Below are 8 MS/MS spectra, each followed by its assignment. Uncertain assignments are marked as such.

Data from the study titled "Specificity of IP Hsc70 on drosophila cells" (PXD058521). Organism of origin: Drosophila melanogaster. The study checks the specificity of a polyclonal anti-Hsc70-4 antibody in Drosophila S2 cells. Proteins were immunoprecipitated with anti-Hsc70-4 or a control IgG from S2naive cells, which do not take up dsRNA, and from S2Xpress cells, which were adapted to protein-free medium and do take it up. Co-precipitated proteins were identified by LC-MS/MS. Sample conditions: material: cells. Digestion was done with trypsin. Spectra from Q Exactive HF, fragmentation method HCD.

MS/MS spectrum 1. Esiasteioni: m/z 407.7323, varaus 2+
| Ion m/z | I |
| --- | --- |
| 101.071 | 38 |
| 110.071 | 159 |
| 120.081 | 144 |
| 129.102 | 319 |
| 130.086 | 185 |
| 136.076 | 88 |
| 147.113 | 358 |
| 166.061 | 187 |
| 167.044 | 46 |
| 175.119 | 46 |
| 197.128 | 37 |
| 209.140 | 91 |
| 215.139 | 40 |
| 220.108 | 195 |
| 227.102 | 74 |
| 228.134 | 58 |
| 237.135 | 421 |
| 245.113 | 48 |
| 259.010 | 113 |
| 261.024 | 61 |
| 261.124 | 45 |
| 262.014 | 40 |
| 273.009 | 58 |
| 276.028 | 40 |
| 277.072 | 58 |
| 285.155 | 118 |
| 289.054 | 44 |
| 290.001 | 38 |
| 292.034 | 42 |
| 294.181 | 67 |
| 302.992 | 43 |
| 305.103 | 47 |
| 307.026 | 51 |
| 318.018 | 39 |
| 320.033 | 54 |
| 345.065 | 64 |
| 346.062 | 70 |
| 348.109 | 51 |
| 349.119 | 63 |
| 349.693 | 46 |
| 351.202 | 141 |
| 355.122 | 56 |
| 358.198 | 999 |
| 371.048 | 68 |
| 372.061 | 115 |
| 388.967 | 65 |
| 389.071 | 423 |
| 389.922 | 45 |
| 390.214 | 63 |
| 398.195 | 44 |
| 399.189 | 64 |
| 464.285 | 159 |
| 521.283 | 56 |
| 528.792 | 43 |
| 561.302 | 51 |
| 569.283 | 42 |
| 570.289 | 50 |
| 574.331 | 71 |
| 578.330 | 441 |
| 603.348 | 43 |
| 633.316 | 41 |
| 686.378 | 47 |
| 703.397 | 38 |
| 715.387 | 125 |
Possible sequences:
#1 VHNIGFK (prob. 99%)
Elemental formula: C38H59N11O9
Matched intensity: 55%
Order not fixed by the main ion series: none
Ion assignments: y1 +K = 147.113; y2 +F = 294.181; y3 +G = 351.202; y4 +I = 464.285; y5 +N = 578.330; y6 +H = 715.387; y6^2 = 358.198; b2 +VH = 237.135; b5 +NIG = 521.283; y1-H2O = 129.102; y1-NH3 = 130.086; y5-NH3 = 561.302; a2 = 209.140; int. NI = 228.134; int. NIG = 285.155; imm(H) = 110.071; imm(F) = 120.081

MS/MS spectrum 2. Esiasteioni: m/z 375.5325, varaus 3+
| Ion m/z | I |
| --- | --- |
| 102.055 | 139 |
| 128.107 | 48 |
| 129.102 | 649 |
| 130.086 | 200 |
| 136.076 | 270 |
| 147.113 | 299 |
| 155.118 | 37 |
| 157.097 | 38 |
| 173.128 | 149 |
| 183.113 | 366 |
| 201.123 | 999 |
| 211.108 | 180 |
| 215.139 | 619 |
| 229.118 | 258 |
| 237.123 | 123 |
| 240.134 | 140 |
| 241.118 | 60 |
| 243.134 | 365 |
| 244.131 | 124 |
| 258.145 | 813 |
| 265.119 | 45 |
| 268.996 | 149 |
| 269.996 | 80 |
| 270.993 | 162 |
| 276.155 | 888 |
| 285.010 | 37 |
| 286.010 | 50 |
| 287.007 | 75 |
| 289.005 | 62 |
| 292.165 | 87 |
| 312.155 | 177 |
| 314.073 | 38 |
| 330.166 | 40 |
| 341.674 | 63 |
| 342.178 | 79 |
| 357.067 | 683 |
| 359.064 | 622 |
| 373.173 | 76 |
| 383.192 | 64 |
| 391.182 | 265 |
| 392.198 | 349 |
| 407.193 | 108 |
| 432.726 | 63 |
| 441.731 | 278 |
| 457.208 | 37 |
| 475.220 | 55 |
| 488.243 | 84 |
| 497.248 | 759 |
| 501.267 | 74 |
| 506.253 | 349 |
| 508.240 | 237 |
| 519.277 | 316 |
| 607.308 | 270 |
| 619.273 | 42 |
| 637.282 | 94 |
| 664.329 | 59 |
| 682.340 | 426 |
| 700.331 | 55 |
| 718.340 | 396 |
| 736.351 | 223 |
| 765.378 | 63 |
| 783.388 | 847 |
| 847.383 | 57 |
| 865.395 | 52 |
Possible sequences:
#1 IEVTYKDEK (prob. 99%)
Elemental formula: C50H81N11O18
Matched intensity: 75%
Order not fixed by the main ion series: none
Ion assignments: y1 +K = 147.113; y2 +E = 276.155; y3 +D = 391.182; y4 +K = 519.277; y5 +Y = 682.340; y5^2 = 341.674; y6 +T = 783.388; y6^2 = 392.198; y7^2 +V = 441.731; y8^2 +E = 506.253; b2 +IE = 243.134; y1-H2O = 129.102; y1-NH3 = 130.086; y2-H2O = 258.145; y3-H2O = 373.173; y4-H2O = 501.267; y5-H2O = 664.329; y6-H2O = 765.378; y6-H2O^2 = 383.192; y7-H2O^2 = 432.726; y8-H2O^2 = 497.248; a2 = 215.139; int. VT-CO = 173.128; int. VT-H2O = 183.113; int. VT = 201.123; int. EV-H2O = 211.108; int. EV = 229.118; int. TY-CO = 237.123; int. KD = 244.131; int. TY = 265.119; int. YK = 292.165; int. EVT-H2O = 312.155; int. EVT = 330.166; int. YKD = 407.193; int. TYKD = 508.240; imm(E) = 102.055; imm(Y) = 136.076

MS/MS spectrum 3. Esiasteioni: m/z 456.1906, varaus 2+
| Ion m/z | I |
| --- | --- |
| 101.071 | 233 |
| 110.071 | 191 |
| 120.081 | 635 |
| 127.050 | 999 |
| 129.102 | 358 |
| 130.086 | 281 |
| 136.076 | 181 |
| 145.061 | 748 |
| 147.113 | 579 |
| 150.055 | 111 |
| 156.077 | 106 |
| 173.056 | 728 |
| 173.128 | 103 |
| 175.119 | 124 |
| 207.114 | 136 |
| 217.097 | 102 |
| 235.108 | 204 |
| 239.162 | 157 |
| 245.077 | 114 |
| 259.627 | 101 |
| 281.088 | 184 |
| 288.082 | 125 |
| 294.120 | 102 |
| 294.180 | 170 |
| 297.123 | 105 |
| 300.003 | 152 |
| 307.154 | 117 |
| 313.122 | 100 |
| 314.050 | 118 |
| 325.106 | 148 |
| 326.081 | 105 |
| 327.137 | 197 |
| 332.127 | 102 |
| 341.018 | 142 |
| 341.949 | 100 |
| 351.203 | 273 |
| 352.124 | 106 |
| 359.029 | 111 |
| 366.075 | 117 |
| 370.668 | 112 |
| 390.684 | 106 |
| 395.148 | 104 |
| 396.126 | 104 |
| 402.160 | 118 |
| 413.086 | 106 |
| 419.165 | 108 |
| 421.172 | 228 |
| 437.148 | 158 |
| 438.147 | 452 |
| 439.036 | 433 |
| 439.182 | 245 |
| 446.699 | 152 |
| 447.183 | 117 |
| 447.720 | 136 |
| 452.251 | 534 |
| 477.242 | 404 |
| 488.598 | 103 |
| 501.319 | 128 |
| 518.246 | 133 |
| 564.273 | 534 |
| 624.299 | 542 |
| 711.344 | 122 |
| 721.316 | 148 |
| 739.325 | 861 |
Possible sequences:
#1 GDDGDTGFK (prob. 99%)
Elemental formula: C37H54N10O17
Matched intensity: 43%
Order not fixed by the main ion series: G1-D2, G4-D5
Ion assignments: y1 +K = 147.113; y2 +F = 294.180; y3 +G = 351.203; y4 +T = 452.251; y6 +GD = 624.299; y7 +D = 739.325; b2 +GD = 173.056; b3 +D = 288.082; y1-H2O = 129.102; y1-NH3 = 130.086; y7-H2O = 721.316; y8-NH3^2 = 419.165; a2 = 145.061; parent-H2O^2 = 447.183; int. DTGF = 421.172; imm(F) = 120.081

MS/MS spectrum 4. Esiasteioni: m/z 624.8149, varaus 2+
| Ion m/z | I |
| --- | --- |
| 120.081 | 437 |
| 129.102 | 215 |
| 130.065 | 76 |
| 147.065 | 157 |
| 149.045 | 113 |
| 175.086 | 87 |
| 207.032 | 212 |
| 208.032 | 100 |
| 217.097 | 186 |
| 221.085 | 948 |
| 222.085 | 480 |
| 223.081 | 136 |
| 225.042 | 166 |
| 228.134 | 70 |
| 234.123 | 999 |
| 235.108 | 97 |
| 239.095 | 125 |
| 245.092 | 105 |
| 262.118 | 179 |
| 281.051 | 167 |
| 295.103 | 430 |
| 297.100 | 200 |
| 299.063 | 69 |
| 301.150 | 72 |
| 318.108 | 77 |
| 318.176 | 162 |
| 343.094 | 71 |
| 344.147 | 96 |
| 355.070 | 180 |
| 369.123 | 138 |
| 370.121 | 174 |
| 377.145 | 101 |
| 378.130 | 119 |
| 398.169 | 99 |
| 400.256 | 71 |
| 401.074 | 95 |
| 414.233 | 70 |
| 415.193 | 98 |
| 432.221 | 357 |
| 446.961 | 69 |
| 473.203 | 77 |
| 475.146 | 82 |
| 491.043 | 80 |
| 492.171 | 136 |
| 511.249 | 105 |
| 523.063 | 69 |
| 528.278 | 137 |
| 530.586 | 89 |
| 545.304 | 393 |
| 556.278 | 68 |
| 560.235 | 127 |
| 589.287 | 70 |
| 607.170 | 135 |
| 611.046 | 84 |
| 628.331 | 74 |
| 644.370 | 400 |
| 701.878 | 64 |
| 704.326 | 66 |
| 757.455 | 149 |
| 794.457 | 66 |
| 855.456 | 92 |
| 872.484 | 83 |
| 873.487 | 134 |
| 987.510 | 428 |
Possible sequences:
#1 NFDDLVINNGK (prob. 99%)
Elemental formula: C54H85N15O19
Matched intensity: 45%
Order not fixed by the main ion series: N1-F2, N9-K11
Ion assignments: y3 +NGK = 318.176; y4 +N = 432.221; y5 +I = 545.304; y6 +V = 644.370; y7 +L = 757.455; y8 +D = 872.484; y9 +D = 987.510; b2 +NF = 262.118; b3 +D = 377.145; b4 +D = 492.171; b6 +LV = 704.326; y1-H2O = 129.102; y3-NH3 = 301.150; y4-NH3 = 415.193; y5-NH3 = 528.278; y8-NH3 = 855.456; b2-NH3 = 245.092; b4-NH3 = 475.146; a2 = 234.123; int. IN = 228.134; int. DDL = 344.147; int. FDD = 378.130; imm(F) = 120.081

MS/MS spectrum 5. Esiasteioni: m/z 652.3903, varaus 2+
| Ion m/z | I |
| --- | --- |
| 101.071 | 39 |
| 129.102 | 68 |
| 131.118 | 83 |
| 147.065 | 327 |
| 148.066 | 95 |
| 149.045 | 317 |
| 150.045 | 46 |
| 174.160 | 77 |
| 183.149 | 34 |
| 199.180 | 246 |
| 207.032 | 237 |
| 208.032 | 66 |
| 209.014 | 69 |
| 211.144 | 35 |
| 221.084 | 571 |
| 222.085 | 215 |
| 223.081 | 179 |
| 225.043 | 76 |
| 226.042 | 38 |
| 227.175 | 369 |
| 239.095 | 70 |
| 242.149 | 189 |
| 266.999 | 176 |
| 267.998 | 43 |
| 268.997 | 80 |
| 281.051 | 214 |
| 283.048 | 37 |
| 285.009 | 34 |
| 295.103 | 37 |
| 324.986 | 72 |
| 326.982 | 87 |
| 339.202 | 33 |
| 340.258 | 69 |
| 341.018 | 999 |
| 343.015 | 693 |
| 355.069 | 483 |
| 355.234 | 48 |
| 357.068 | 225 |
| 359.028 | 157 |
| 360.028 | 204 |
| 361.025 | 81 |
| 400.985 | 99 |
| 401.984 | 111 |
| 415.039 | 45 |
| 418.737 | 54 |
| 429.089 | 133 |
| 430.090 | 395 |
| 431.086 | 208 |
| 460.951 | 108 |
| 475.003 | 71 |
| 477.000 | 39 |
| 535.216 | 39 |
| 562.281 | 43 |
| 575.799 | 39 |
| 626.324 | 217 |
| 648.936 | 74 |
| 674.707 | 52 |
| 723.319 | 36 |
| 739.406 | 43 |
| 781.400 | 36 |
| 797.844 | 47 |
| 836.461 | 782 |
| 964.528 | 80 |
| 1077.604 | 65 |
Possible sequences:
#1 LILQPLPEQPR (prob. 99%)
Elemental formula: C60H102N16O16
Matched intensity: 20%
Order not fixed by the main ion series: P7-R11
Ion assignments: y5 = 626.324; y6 +L = 739.406; y7 +P = 836.461; y7^2 = 418.737; y8 +Q = 964.528; y9 +L = 1077.604; b2 +LI = 227.175; b3 +L = 340.258; a2 = 199.180; imm(Q) = 101.071

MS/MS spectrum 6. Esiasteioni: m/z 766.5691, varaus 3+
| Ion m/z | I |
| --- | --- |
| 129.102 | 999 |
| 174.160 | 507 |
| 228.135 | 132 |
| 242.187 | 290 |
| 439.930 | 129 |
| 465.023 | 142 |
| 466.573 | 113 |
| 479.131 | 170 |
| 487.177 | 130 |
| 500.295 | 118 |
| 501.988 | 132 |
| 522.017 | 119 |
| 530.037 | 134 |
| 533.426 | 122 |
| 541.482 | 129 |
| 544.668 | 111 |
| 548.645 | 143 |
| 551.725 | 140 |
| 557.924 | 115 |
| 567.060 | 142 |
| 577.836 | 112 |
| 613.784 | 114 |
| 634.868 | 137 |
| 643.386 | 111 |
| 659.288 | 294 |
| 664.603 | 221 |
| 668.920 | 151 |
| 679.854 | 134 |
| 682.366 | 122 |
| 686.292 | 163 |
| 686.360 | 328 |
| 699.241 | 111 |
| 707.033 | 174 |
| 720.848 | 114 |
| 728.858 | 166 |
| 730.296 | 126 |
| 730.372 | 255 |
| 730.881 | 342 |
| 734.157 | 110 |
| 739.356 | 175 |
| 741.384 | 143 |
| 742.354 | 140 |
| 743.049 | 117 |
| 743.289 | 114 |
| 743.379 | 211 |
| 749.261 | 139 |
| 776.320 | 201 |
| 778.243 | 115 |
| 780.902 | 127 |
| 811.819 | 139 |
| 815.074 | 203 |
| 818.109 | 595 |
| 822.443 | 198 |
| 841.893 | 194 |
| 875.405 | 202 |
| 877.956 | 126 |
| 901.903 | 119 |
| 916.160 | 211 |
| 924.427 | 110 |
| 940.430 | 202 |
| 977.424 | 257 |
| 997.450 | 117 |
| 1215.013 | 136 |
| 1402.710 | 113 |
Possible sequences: unidentified

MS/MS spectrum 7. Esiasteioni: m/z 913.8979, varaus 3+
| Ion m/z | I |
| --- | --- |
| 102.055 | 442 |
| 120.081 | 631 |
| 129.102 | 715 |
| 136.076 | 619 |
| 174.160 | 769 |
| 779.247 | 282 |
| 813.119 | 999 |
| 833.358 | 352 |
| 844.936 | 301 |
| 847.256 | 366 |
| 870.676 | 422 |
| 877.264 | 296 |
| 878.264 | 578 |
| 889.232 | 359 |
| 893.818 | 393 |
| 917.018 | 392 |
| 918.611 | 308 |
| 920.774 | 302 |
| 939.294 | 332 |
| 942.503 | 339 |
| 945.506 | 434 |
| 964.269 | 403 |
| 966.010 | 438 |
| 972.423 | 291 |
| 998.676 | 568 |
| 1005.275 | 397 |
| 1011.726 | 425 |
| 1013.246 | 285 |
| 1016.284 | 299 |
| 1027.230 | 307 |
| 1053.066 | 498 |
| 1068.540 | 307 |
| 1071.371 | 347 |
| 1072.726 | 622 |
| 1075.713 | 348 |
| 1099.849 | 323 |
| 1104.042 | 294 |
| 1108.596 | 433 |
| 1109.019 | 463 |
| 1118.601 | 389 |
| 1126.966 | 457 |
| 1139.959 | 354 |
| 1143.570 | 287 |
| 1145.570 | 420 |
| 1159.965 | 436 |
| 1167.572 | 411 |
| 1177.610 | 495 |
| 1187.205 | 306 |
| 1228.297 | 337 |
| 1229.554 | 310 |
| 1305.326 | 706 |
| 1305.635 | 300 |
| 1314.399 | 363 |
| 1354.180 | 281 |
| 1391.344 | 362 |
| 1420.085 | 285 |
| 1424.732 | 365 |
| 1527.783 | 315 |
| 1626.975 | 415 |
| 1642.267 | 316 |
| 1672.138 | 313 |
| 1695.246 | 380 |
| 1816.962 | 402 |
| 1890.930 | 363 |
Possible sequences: not identified

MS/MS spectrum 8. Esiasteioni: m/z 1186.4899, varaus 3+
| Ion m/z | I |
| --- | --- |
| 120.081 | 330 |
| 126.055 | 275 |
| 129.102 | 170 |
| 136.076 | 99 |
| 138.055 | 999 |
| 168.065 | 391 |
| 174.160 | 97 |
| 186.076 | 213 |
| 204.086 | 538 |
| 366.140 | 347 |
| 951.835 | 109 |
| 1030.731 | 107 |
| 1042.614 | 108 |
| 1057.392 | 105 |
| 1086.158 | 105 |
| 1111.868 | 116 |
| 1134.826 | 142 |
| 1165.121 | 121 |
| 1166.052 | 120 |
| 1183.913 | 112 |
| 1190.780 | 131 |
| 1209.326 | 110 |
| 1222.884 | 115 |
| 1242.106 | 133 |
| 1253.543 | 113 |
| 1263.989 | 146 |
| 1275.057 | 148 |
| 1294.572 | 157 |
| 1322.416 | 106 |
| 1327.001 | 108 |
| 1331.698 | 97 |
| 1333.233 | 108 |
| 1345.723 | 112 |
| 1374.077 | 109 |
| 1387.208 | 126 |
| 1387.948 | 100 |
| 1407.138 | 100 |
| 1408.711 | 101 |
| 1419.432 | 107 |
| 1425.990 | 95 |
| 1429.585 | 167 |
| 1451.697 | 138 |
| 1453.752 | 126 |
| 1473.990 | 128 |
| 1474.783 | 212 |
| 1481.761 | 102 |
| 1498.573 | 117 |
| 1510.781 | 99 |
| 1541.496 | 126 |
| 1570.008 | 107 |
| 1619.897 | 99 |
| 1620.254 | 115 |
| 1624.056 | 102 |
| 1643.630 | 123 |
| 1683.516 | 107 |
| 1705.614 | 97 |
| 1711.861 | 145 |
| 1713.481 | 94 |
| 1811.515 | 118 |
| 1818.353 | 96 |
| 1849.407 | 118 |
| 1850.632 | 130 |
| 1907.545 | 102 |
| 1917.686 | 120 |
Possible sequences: unassigned